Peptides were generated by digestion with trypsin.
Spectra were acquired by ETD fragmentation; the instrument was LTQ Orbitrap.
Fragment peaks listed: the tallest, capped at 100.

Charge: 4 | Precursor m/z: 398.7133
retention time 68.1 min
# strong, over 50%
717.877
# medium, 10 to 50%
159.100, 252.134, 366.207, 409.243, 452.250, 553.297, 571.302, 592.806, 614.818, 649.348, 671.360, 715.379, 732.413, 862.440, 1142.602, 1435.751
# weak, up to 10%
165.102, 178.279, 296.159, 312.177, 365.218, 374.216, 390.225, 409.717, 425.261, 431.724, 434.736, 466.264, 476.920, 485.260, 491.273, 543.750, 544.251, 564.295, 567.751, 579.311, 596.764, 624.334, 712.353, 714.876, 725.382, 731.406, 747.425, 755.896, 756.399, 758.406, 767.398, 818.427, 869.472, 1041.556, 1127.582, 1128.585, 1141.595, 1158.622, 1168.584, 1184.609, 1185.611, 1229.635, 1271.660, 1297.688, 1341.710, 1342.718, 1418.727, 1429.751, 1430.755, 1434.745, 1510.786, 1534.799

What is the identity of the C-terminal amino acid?
That is arginine (R).

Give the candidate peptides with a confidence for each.
FSLSTATHAPPGLHR
Confidence in the match: very strong, 99%

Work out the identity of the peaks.
y2 (312.177); y3 (425.261); y7 (747.425); z1 (159.100); z2 (296.159); z3 (409.243); z4 (466.264); z7 (731.406); z7^2+ (366.207); z8^2+ (434.736); z9^2+ (485.260); z11 (1141.595); z11^2+ (571.302); z12^2+ (614.818); z13 (1341.710); z13^2+ (671.360); z14^2+ (714.876); z14^3+ (476.920); c1 (165.102); c2 (252.134); c3 (365.218); c4 (452.250); c5 (553.297); c6 (624.334); c7 (725.382); c8 (862.440); c8^2+ (431.724); c11 (1127.582); c11^2+ (564.295); c12 (1184.609); c12^2+ (592.806); c13 (1297.688); c13^2+ (649.348); c14 (1434.745); c14^2+ (717.877); z7+H (732.413); z8+H (869.472); z10+H (1041.556); z11+H (1142.602); z12+H (1229.635); z13+H (1342.718); z14+H (1429.751); z14^2+ isotope (715.379); c11 isotope (1128.585); z14+H isotope (1430.755)

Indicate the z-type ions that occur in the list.
z1, z2, z3, z4, z7, z8, z9, z11, z12, z13 and z14.

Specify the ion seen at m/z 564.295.
Ion c11^2+ is the peak at m/z 564.295: the first 11 residues (FSLSTATHAPP), charge 2+.

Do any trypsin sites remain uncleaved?
The peptide contains none.

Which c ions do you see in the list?
c1, c2, c3, c4, c5, c6, c7, c8, c11, c12, c13 and c14.